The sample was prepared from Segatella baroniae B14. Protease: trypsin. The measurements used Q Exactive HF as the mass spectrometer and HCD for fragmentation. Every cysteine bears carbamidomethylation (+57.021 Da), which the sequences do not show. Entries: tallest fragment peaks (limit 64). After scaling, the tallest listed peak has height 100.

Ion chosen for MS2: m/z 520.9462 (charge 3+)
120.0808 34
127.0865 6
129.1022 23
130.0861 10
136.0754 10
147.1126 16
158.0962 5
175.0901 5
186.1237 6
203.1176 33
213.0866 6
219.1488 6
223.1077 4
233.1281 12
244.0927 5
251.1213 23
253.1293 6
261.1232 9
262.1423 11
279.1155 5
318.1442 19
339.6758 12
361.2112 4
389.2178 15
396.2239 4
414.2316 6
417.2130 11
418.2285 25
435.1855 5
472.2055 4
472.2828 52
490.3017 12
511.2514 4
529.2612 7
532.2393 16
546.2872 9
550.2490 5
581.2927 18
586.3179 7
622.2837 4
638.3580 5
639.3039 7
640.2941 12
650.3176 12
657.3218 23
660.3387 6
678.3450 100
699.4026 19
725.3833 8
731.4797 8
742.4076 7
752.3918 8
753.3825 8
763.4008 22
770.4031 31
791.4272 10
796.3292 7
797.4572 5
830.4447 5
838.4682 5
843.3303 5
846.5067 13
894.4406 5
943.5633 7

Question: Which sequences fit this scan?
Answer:
  GKVEDQILPYGVDK	secure, 99%

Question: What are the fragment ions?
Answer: y6+ 678.3450, b7+ 770.4031, y4+ 418.2285, y1-H2O+ 129.1022, b6+ 657.3218, int PYG 318.1442, y5+ 581.2927, y1+ 147.1126, int PYGVD 532.2393, int PY-CO 233.1281, y6++ 339.6758, b6-NH3+ 640.2941, int PYGV 417.2130, y2+ 262.1423, y7+ 791.4272, y1-NH3+ 130.0861, imm. Y 136.0754, int PY 261.1232, b7-NH3+ 753.3825, b6-H2O+ 639.3039, b5+ 529.2612, a7+ 742.4076, b4+ 414.2316, b2+ 186.1237, y6-H2O+ 660.3387, int DQ 244.0927, int YGVD 435.1855, int VEDQ 472.2055, y3+ 361.2112, b5-H2O+ 511.2514

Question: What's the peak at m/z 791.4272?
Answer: m/z 791.4272 is labelled y7+, which refers to the last 7 residues (LPYGVDK), charge 1+.

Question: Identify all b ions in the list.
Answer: b2, b4, b5, b6 and b7.

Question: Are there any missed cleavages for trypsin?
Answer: The sequence shows 1: after K2.

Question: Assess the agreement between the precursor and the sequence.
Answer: Compared with the calculated m/z (520.9471), the error amounts to -1.8 ppm.